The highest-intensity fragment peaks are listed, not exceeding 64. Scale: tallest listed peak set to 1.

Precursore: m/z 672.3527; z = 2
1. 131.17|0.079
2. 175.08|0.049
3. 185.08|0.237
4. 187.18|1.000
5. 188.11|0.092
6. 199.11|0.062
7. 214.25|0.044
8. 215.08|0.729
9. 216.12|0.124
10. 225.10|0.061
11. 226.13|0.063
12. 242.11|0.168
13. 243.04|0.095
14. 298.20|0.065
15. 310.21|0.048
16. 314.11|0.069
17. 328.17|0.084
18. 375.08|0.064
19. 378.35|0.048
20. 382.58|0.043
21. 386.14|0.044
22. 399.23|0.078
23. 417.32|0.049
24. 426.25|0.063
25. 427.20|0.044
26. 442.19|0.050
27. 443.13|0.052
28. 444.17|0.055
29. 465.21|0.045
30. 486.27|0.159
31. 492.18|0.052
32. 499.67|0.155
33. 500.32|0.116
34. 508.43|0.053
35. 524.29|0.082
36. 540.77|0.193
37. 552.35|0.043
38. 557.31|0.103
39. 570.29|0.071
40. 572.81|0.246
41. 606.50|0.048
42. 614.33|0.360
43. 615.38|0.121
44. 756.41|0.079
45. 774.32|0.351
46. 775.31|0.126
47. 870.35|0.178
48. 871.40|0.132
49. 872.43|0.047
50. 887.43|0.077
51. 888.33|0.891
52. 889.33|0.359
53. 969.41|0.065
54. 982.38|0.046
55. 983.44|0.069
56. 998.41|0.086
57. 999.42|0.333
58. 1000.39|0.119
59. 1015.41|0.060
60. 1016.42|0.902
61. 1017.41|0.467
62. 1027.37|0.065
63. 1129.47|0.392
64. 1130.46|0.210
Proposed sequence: TLIQNC[+57.0215]GASTIR[+10.0083]
Est. probability: 0.99
Chemical formula: C48[13C]6H96N14[15N]4O19S | Theoretical neutral mass: 1342.6903 Da | Precursor mass error: +0.4 ppm | Matched intensity: 73% | Bonds covered: 10 of 11 | Protein: T-complex protein 1 subunit gamma (CCT3, P49368) | Taxon: Homo sapiens | Residues the ladder does not order: T1-L2
Fragment matches: a2+ 187.18, y9+ 1016.42, y8+ 888.33, b2+ 215.08, y9+ M+1 1017.41, y10+ 1129.47, y6+ 614.33, y8+ M+1 889.33, y7+ 774.32, y9-NH3+ 999.42, y1+ 185.08, y10+ M+1 1130.46, y8-H2O+ 870.35, y4+ 486.27, y9-H2O++ 499.67, y7+ M+1 775.31, y6+ M+1 615.38, y9-NH3+ M+1 1000.39, y5+ 557.31, y9-H2O+ 998.41, b3+ 328.17, y7-H2O+ 756.41, y3+ 399.23, b5+ 570.29, y2+ 298.20, b3-H2O+ 310.21, b5-H2O+ 552.35

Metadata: Sample: Homo sapiens. Source instrument: Orbitrap Fusion. MS2 resolution: low (0.5 m/z tolerance).